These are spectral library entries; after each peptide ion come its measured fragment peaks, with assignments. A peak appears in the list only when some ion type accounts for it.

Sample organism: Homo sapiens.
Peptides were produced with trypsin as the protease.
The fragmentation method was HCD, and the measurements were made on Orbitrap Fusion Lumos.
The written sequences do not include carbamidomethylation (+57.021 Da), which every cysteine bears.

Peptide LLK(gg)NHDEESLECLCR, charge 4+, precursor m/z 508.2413
175.118 | 135 "y1"
199.180 | 448 "a2"
227.175 | 172 "b2"
335.150 | 634 "y2"
448.234 | 667 "y3"
581.779 | 304 "b9-H2O(2+)"
590.784 | 432 "b9(2+)"
608.265 | 1000 "y4"
719.302 | 233 "y5-H2O"
737.300 | 290 "y5"
Assignment confidence: 0.99

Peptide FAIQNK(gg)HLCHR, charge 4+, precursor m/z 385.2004
175.118 | 724 "y1"
191.117 | 586 "a2"
219.113 | 212 "b2"
242.151 | 121 "int(IQ)"
251.150 | 111 "int(HL)"
295.153 | 118 "y2-NH3"
312.177 | 284 "y2"
313.186 | 82 "int(AIQ)"
361.681 | 274 "y5(2+)"
472.209 | 686 "y3"
482.751 | 129 "y6(2+)"
539.771 | 152 "y7(2+)"
585.294 | 1000 "y4"
595.290 | 616 "y8-NH3(2+)"
722.353 | 719 "y5"
964.493 | 173 "y6"
Assignment confidence: 0.99